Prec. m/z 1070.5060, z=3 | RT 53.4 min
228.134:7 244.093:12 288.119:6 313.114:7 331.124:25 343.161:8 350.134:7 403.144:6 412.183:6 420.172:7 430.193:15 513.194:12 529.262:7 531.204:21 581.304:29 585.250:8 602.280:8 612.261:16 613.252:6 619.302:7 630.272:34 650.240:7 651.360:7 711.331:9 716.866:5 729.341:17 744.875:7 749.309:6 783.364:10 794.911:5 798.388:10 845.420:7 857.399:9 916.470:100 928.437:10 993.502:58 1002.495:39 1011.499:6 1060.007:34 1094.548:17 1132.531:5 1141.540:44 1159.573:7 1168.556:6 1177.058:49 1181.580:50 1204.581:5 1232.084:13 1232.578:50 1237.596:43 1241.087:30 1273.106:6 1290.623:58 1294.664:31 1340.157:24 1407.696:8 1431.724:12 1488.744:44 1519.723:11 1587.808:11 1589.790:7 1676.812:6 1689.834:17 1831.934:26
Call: AESN[Deamidated]QVVQAYN[Deamidated]GDPFVGHLSTPISDSAFTR [95%]
Chemical formula: C140H209N37O50
Error: +0.4 ppm
Explained intensity: 83%
Bonds covered: 19 of 29
Peak identities:
228.134 7 internal QV
244.093 12 internal N[Deamidated]Q
288.119 6 b3
313.114 7 internal SN[Deamidated]Q-H2O
331.124 25 internal SN[Deamidated]Q
343.161 8 internal N[Deamidated]QV
350.134 7 internal AYN[Deamidated]
403.144 6 b4
412.183 6 none
420.172 7 none
430.193 15 internal SN[Deamidated]QV
513.194 12 b5-H2O
529.262 7 none
531.204 21 b5
581.304 29 y5
585.250 8 none
602.280 8 a6
612.261 16 b6-H2O
613.252 6 b6-NH3
619.302 7 none
630.272 34 b6
650.240 7 none
651.360 7 internal PFVGHL
711.331 9 b7-H2O
716.866 5 none
729.341 17 b7
744.875 7 y14++
749.309 6 none
783.364 10 y7
794.911 5 none
798.388 10 none
845.420 7 none
857.399 9 b8
916.470 100 y17++
928.437 10 b9
993.502 58 y9
1002.495 39 y19++
1011.499 6 none
1060.007 34 y20++
1094.548 17 y10
1132.531 5 y21-H2O++
1141.540 44 y21++
1159.573 7 none
1168.556 6 none
1177.058 49 y22++
1181.580 50 y11
1204.581 5 none
1232.084 13 y23-H2O++
1232.578 50 y23-NH3++
1237.596 43 none
1241.087 30 y23++
1273.106 6 none
1290.623 58 y24++
1294.664 31 y12
1340.157 24 y25++
1407.696 8 none
1431.724 12 y13
1488.744 44 y14
1519.723 11 none
1587.808 11 y15
1589.790 7 none
1676.812 6 none
1689.834 17 none
1831.934 26 y17

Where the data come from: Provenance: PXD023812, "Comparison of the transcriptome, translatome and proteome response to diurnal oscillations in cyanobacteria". The sample material stems from Synechocystis sp. PCC 6803 substr. GT-I. Recorded for this sample: strain: PCC 6803 substrain GT-I; material: cells; medium: BG-11; setting: turbidostat photobioreactor, artificial day-night light regime, 7% CO2. Digestion: trypsin. Precursors were fragmented using HCD; instrument: Q Exactive HF.